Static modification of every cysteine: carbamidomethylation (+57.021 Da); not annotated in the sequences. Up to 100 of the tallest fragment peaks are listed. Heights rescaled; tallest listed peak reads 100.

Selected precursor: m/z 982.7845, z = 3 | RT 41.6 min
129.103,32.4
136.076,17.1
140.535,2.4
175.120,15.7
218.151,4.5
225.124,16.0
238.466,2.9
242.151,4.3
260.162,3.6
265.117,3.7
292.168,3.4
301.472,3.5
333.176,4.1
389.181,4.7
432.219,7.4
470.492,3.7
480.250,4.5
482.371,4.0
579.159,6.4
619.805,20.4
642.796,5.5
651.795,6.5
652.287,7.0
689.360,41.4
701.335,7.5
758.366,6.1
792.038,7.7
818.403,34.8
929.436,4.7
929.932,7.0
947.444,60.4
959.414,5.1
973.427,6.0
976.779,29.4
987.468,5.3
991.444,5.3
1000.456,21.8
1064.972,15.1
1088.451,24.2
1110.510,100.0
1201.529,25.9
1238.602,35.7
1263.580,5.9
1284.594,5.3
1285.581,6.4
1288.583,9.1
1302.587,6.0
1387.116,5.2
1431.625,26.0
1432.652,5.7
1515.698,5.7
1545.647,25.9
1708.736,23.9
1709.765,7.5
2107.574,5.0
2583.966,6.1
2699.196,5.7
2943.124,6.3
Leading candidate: [Acetyl]-SIQSDERDDITENYKYEEGSLQER
Probability correct: 0.99
Modifications: acetylation on the N-terminus
Elemental formula: C122H188N34O51
Calculated monoisotopic mass: 2945.3163 Da
Bond coverage: 14 of 23
From protein: Protein-glutamine gamma-glutamyltransferase 5 (TGM5, O43548)
Protein's organism: Homo sapiens
Measured neutral mass: 2945.332 Da
Fragment ions:
y9 1110.510
y8 947.444
y6 689.360
y10 1238.602
y7 818.403
precursor-H2O 3+ 976.779
b12 1431.625
b10 1201.529
b9 1088.451
b14 1708.736
b16 2+ 1000.456
y10 2+ 619.805
imm Y 136.076
b2-H2O 225.124
y1 175.120
b17 2+ 1064.972
y21 2+ 1288.583
y11 2+ 701.335
y3 432.219
b11 2+ 651.795
y12 2+ 758.366
b8 973.427
b11 1302.587
y12 1515.698
b11-H2O 2+ 642.796
y16 2+ 987.468
b16-H2O 2+ 991.444
y8-H2O 929.436
internal-IQ 242.151
internal-YK 292.168

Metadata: The sample originates from Homo sapiens. Proteins were proteolysed with trypsin. Fragmented by HCD.